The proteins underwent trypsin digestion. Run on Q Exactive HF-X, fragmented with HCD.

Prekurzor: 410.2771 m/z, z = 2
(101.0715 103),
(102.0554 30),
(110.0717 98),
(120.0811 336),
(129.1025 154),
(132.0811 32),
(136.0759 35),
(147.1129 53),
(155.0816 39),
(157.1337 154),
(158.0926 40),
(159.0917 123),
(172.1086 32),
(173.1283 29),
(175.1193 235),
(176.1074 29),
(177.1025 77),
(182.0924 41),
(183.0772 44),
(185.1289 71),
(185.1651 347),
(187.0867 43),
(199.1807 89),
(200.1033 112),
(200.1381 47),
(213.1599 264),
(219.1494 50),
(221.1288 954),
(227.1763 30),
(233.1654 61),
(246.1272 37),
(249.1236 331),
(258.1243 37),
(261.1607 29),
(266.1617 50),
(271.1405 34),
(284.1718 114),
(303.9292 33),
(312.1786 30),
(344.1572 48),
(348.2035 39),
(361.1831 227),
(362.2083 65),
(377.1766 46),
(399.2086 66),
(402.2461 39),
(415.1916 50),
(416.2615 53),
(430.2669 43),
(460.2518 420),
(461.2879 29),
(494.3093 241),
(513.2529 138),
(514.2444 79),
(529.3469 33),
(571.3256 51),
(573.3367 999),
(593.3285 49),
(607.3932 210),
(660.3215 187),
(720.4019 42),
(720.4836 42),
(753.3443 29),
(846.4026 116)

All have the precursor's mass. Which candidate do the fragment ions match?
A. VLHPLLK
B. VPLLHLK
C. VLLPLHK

C, which is VLLPLHK.

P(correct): 0.99
Ion assignments: 110.0717 [immonium H] | 129.1025 [y1-H2O+] | 147.1129 [y1+] | 185.1651 [a2+] | 213.1599 [b2+] | 266.1617 [y2-H2O+] | 284.1718 [y2+] | 494.3093 [y4+] | 607.3932 [y5+] | 720.4836 [y6+]
Likely co-fragmented peptide: LAQAWFNSHR (3+, m/z 410.54): 175.1193 [y1+] | 185.1289 [b2+] | 312.1786 [y2+] | 399.2086 [y3+] | 513.2529 [y4+] | 660.3215 [y5+] | 846.4026 [y6+]